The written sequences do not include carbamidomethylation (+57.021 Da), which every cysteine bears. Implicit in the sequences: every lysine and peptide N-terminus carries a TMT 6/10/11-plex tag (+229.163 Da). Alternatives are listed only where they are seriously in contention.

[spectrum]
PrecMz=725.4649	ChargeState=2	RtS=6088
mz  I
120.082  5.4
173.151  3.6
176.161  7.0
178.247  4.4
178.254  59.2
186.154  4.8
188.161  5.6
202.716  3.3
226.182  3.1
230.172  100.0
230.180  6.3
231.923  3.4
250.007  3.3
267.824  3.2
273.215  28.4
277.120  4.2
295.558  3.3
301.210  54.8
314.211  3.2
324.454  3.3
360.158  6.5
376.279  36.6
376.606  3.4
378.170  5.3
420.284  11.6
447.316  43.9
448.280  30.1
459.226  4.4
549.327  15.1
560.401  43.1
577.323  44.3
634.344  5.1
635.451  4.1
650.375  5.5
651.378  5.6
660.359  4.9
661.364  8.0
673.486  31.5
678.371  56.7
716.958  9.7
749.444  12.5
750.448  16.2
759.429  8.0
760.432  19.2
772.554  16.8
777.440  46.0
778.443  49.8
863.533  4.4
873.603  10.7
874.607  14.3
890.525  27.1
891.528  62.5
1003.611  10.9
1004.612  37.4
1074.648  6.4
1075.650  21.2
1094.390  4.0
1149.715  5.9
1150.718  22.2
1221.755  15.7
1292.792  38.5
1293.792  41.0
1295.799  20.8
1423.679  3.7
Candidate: AFETVILAK [confident]
Formula: C63[13C]8H118N12[15N]2O17
Error: +9.9 ppm
Cleavages seen: 8 of 8
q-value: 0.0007
Protein: Hydrogen:quinone oxidoreductase (Dhaf_2742, B8FWF6)
Location: 381-389
Order not fixed by the main ion series: none
Assignments:
120.082 immonium F
230.172 whole tag
273.215 a1+
277.120 internal FE
301.210 b1+
314.211 internal TVI
360.158 internal FET-H2O
376.279 y1+
378.170 internal FET
420.284 a2+
447.316 y2+
448.280 b2+
549.327 a3+
560.401 y3+
577.323 b3+
650.375 a4+
660.359 b4-H2O+
673.486 y4+
678.371 b4+
749.444 a5+
759.429 b5-H2O+
772.554 y5+
777.440 b5+
873.603 y6+
890.525 b6+
1003.611 b7+
1074.648 b8+
1149.715 y8+

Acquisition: Organism(s): Desulfitobacterium hafniense DCB-2. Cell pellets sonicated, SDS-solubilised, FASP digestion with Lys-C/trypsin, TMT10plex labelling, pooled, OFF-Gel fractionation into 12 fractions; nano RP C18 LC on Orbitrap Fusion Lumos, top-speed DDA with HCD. Sample conditions: strain: DCB-2; material: cells; extract: OFF-Gel peptide fraction; fraction: 03. The digest was prepared with trypsin. Which instrument and fragmentation? Orbitrap Fusion Lumos and HCD.